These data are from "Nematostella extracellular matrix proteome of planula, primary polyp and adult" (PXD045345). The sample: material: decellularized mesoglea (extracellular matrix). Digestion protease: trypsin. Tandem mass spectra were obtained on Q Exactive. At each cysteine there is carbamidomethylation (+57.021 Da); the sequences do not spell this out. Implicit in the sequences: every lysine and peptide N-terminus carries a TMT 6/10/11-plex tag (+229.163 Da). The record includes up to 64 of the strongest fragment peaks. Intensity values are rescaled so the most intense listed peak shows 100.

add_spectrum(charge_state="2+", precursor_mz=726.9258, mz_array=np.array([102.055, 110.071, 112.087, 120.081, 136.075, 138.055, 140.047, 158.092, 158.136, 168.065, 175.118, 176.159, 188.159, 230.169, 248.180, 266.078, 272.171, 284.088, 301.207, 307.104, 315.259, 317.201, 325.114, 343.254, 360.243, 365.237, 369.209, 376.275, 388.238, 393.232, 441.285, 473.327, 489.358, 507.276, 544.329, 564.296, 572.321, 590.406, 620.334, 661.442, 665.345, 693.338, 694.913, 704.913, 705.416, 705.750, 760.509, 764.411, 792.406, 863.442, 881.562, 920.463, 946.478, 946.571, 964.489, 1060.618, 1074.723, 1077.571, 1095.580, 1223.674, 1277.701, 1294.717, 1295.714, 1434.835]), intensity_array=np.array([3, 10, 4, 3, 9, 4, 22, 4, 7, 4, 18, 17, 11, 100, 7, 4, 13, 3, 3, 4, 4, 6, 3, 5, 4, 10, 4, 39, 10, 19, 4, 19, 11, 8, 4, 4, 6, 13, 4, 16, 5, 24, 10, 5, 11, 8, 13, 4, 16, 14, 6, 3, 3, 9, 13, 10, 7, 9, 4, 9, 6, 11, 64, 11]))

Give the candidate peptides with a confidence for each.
{"YNGEVATLK": "99%"}

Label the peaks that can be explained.
Imm-E (102.055); Imm-Y (136.075); whole tag (230.169); a1 (365.237); y1 (376.275); b1 (393.232); y2 (489.358); b2 (507.276); b3 (564.296); y3 (590.406); y4 (661.442); a4 (665.345); b4 (693.338); y5 (760.509); a5 (764.411); b5 (792.406); b6 (863.442); b7-H2O (946.478); y7 (946.571); b7 (964.489); y8 (1060.618); b8 (1077.571)

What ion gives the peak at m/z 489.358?
That's y2 at m/z 489.358, in other words the last 2 residues (LK), charge 1+.

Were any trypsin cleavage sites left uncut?
No missed sites.

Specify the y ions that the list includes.
y1, y2, y3, y4, y5, y7 and y8.

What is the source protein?
Ig-like domain-containing protein (NEMVEDRAFT_v1g60863, A7RGL5), residues 229 to 237.